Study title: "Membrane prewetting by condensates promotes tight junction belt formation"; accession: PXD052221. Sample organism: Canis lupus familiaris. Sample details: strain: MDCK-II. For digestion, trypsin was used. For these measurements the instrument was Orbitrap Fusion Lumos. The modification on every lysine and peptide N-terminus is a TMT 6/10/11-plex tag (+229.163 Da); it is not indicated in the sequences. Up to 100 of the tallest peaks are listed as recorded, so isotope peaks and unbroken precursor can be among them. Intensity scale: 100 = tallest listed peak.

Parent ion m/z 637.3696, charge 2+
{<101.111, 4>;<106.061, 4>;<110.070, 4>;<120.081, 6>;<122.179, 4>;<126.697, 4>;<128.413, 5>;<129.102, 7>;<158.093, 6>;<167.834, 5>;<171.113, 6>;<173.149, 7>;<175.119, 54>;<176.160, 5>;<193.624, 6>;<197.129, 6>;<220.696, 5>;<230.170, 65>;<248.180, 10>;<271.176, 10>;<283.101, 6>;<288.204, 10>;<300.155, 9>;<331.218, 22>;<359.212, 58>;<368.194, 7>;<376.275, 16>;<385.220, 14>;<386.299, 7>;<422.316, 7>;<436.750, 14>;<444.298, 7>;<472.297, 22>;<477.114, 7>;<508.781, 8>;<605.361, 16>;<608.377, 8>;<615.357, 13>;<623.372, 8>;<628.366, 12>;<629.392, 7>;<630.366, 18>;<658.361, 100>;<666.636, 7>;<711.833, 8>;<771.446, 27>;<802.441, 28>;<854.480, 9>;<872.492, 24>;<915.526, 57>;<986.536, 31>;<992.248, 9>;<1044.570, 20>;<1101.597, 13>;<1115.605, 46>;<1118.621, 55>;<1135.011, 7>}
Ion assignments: y(1) 175.12; y(2) 288.20; y(7) 802.44; y(8) 915.53; b(1) 359.21; b(2) 472.30; b(4) 658.36; b(5) 771.45; b(6) 872.49; b(7) 986.54; y(1)-NH3 158.09; y(2)-NH3 271.18; y(3)-NH3 385.22; b(6)-H2O 854.48; a(1) 331.22; a(2) 444.30; a(4) 630.37; p-H2O++ 628.37; LG internal 171.11; LGE internal 300.16; whole tag 230.17
Leading candidate: ELGEITNLR (prob. 0.99)
Modifications: only the fixed ones | Chemical formula: C52[13C]4H97N14[15N]O18 | Monoisotopic mass: 1272.7241 Da | Error: +0.5 ppm | Intensity explained: 62% | Bonds covered: 7 of 8 | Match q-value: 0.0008 | Protein: Laminin subunit beta-3 (LAMB3, A0A8C0SZC7) | Organism: Canis lupus | Precursor neutral mass: 1272.725 Da | Stretches of unproven order: G3-E4